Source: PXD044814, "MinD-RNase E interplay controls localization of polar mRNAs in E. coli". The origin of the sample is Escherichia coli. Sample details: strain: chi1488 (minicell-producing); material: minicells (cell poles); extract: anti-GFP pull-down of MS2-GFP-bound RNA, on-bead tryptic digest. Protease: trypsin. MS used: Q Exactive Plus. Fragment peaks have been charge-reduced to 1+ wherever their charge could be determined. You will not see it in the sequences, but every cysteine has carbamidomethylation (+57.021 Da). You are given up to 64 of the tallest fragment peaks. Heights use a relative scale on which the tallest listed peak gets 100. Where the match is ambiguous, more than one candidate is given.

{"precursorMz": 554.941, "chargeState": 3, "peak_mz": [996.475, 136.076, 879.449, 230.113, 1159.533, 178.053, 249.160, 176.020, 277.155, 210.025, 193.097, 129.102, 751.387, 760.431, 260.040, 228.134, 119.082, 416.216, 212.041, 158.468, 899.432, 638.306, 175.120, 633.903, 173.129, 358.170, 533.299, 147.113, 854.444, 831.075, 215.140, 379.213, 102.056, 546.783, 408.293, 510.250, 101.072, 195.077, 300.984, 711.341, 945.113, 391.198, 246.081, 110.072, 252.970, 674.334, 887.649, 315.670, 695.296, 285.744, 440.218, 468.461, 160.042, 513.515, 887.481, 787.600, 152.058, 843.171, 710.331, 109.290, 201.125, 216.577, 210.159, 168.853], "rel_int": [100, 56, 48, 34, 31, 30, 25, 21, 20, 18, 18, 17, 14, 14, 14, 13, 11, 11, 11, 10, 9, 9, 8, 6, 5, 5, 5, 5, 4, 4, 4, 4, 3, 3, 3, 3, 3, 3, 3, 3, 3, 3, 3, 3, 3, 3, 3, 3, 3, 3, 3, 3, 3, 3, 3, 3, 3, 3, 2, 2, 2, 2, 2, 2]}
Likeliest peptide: GGIYLYPSTASHPDGK [99%]
Chemical formula: C75H111N19O24
Share of listed intensity explained: 38%
Cleavages seen: 8 of 15
Protein: Fructose-1,6-bisphosphatase class 1 (fbp, Q8XCF0)
Location: 254-269
Protein's organism: Escherichia coli
Observed mass: 1661.801 Da
Fragment ions:
y1+	147.11
y4+	416.22
y7+	711.34
y9+	899.43
y10+	996.48
y11+	1159.53
b3+	228.13
b4+	391.20
y1-H2O+	129.10
internal YLY	440.22
H immonium	110.07
Y immonium	136.08